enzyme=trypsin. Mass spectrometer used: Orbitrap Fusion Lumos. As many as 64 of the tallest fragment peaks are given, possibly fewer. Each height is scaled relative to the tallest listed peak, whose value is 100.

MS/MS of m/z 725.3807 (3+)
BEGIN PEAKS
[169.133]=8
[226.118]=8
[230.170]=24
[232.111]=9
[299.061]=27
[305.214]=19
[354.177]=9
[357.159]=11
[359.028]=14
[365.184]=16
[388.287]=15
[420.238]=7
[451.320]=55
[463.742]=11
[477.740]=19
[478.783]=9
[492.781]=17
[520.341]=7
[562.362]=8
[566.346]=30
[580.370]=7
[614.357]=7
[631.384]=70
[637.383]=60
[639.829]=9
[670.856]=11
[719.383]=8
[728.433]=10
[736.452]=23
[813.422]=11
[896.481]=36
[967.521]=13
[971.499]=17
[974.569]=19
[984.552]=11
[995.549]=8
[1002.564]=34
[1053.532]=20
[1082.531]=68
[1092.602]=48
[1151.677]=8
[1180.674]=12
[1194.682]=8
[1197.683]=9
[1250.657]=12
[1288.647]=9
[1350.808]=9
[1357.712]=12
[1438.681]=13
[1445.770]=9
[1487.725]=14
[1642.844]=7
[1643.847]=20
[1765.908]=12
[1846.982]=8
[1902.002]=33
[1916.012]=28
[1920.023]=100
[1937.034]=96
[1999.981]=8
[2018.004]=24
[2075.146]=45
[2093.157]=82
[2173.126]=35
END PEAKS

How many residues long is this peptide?
It contains 13 residues.

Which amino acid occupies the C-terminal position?
Lysine [K].

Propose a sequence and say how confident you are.
(tmtpro)-TRS(ph)PQQPVC(cam)VADK(tmtpro), 99%

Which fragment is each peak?
451.320 (y1+) | 566.346 (y2+) | 637.383 (y3+) | 736.452 (y4+) | 896.481 (y5+) | 995.549 (y6+) | 1092.602 (y7+) | 1445.770 (y10+) | 562.362 (b2+) | 365.184 (b3++) | 477.740 (b5++) | 1082.531 (b6+) | 639.829 (b8++) | 1438.681 (b9+) | 631.384 (b3-H3PO4+) | 728.433 (b4-H3PO4+) | 984.552 (b6-H3PO4+) | 492.781 (b6-H3PO4++) | 1180.674 (b8-H3PO4+) | 670.856 (b9-H3PO4++) | 813.422 (b12-H3PO4++) | 719.383 (p-H2O+++) | 354.177 (internal PQQ) | 357.159 (internal PVC(cam)) | 305.214 (whole tag)

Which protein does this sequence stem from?
Ribosomal RNA processing protein 36 homolog (Rrp36, Q3UFY0), residues 64 to 76.